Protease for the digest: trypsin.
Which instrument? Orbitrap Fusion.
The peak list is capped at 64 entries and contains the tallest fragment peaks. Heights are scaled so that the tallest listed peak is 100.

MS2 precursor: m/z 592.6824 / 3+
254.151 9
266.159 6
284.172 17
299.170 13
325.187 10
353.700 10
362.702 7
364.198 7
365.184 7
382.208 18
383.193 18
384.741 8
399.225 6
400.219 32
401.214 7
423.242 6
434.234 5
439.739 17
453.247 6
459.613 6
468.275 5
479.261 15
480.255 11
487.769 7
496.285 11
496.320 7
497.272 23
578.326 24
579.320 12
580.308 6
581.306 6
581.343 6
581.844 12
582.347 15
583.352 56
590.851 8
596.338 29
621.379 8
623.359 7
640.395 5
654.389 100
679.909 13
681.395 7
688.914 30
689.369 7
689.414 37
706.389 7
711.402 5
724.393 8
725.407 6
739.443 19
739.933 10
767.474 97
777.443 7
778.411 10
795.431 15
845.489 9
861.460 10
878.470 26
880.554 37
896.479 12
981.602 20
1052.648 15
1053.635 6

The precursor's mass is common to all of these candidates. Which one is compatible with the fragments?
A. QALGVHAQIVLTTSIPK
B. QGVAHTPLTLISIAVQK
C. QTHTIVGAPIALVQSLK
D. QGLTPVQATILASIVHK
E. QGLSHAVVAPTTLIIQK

Candidate D. Matched b and y ions by option: 1 for A, 1 for B, 2 for C, 19 for D and 2 for E.

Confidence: 99%
Fragment matches: 266.159 is y2-H2O, 284.172 is y2, 299.170 is b3, 325.187 is internal PVQ, 382.208 is b4-H2O, 383.193 is b4-NH3, 400.219 is b4, 479.261 is b5-H2O, 496.320 is y4, 497.272 is b5, 578.326 is b6-H2O, 579.320 is b6-NH3, 581.844 is y11-H2O^2, 582.347 is y11-NH3^2, 583.352 is y5, 590.851 is y11^2, 596.338 is b6, 640.395 is y12^2, 654.389 is y6, 679.909 is y13-H2O^2, 688.914 is y13^2, 689.414 is y13^2+i, 706.389 is b7-H2O, 724.393 is b7, 739.443 is y14^2, 767.474 is y7, 778.411 is b8-NH3, 795.431 is b8, 878.470 is b9-H2O, 880.554 is y8, 896.479 is b9, 981.602 is y9, 1052.648 is y10